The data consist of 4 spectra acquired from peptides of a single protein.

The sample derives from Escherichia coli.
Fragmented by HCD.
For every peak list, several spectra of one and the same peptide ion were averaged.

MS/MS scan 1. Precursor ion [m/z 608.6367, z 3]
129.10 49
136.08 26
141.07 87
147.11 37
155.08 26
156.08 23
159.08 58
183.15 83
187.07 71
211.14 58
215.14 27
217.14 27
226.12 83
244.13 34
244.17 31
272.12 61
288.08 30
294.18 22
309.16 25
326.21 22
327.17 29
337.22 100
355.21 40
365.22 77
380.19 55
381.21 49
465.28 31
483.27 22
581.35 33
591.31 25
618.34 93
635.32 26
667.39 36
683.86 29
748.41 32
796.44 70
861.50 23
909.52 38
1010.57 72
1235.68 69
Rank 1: ADDGVMPQTIEAIQHAK (0.99)
Peak annotations: y1-H2O = 129.10, y1 = 147.11, a2 = 159.08, b2 = 187.07, DGV internal = 272.12, DDG internal = 288.08, PQT-H2O internal = 309.16, PQT internal = 327.17, y3 = 355.21, y4 = 483.27, y11++ = 618.34, y6 = 667.39, y12++ = 683.86, y7 = 796.44, y8 = 909.52, y9 = 1010.57, y11 = 1235.68

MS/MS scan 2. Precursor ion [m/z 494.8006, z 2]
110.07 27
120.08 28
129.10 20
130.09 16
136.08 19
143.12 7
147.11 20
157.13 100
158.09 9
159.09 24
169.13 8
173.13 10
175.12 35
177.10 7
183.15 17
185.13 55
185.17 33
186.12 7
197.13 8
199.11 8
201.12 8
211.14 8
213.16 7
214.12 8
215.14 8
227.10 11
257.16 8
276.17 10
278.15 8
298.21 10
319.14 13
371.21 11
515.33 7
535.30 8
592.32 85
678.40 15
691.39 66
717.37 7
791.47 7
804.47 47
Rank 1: AILVGFNVR (0.99)
Peak annotations: imm F = 120.08, a2 = 157.13, y1-NH3 = 158.09, y1 = 175.12, b2 = 185.13, LV-CO internal = 185.17, NV-CO internal = 186.12, LV internal = 213.16, NV internal = 214.12, y2-NH3 = 257.16, b3 = 298.21, GFN internal = 319.14, y3-NH3 = 371.21, y4 = 535.30, y5 = 592.32, y6 = 691.39, y7 = 804.47

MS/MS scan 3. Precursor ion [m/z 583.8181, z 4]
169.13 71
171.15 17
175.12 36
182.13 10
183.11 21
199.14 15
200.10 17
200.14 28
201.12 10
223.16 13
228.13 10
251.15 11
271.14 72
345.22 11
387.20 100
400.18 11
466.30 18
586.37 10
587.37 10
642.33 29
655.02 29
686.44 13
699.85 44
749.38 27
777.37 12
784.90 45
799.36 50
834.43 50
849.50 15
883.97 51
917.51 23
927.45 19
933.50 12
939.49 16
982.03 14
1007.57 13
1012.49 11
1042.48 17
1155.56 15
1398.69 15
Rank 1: AAQVPVVVAVN[+0.9840]KIDKPEADPDR (0.99)
Peak annotations: VV-CO internal = 171.15, y1 = 175.12, VV internal = 199.14, AQ internal = 200.10, QV-CO internal = 200.14, QV internal = 228.13, b3 = 271.14, y3 = 387.20, y7++ = 400.18, PVVVA internal = 466.30, y11++ = 642.33, y18+++ = 655.02, y12++ = 699.85, y13++ = 749.38, y14++ = 784.90, y7 = 799.36, y15++ = 834.43, y16++ = 883.97, y8 = 927.45, y17++ = 933.50, y18++ = 982.03, y9 = 1042.48, y10 = 1155.56, y12 = 1398.69

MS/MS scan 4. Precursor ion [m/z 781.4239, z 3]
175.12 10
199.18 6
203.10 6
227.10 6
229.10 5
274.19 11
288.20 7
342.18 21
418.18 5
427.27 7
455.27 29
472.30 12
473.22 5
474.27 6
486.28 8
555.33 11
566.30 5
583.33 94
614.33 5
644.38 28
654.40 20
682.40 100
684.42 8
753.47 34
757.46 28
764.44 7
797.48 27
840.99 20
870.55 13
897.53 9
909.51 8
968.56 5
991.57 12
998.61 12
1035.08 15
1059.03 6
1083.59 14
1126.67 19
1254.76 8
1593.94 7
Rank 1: AAMSGMLSPELKQQIIGLAEVR (0.99)
Peak annotations: y1 = 175.12, y2 = 274.19, b5 = 418.18, y4 = 474.27, y6 = 644.38, y12++ = 684.42, y7 = 757.46, y14++ = 797.48, y15++ = 840.99, y8 = 870.55, y16++ = 897.53, y18++ = 991.57, y9 = 998.61, y10 = 1126.67, y11 = 1254.76, y14 = 1593.94

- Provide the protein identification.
  Translation initiation factor IF-2 (infB, P0A705).

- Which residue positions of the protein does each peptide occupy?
  ADDGVMPQTIEAIQHAK (471-487), AAQVPVVVAVNKIDKPEADPDR (488-509), AILVGFNVR (741-749), AAMSGMLSPELKQQIIGLAEVR (780-801).

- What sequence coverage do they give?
  8% (70 of 890 residues).